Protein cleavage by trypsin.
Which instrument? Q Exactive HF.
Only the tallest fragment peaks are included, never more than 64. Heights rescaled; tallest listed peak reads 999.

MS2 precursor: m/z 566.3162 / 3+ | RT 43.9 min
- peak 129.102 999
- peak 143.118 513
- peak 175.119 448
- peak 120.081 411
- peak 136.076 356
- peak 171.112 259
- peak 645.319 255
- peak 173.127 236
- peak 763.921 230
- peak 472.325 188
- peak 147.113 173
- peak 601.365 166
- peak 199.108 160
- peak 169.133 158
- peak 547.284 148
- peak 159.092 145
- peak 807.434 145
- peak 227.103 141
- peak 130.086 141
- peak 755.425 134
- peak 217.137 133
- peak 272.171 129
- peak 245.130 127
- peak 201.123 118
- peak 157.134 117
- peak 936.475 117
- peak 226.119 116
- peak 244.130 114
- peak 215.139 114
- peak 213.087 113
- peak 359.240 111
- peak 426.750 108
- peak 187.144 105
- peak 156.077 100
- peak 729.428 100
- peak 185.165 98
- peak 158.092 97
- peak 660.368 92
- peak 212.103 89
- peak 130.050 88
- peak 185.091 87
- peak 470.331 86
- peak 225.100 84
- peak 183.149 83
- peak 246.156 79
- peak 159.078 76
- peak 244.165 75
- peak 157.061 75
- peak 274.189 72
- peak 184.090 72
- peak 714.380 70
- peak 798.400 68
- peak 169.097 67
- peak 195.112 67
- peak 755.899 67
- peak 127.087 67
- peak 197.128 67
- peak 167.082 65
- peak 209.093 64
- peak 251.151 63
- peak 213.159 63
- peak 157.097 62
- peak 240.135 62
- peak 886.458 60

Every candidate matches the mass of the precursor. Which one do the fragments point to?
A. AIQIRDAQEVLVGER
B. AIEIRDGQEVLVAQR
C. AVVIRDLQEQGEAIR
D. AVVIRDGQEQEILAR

Choose D, AVVIRDGQEQEILAR. The number of matched b and y ions is 1 for A, 1 for B, 5 for C and 9 for D.

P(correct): 99%
Assigned peaks:
175.12	y1
246.16	y2
359.24	y3
472.33	y4
601.37	y5
729.43	y6
714.38	y12^2+
763.92	y13^2+
171.11	b2
158.09	y1-NH3
143.12	a2